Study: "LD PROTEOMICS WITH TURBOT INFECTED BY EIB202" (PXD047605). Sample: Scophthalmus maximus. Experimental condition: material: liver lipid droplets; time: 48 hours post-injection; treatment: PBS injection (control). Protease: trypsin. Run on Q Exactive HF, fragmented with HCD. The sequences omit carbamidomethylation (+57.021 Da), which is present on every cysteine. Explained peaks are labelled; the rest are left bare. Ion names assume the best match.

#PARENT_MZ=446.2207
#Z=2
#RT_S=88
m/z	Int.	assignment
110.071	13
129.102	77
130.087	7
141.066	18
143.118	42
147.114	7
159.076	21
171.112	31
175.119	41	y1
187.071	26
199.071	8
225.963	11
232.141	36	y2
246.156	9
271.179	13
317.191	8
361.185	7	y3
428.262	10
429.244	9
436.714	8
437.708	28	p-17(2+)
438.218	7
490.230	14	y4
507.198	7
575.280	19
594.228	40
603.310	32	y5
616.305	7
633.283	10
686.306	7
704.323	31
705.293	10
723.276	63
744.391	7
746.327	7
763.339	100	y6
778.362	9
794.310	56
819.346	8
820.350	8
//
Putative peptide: KCIEEGR
How sure: confident, 99%
PTMs: only the fixed ones
Mass error: -1.3 ppm
Matched intensity: 30%
Bonds covered: 6 of 6
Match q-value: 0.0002
Stretches of unproven order: none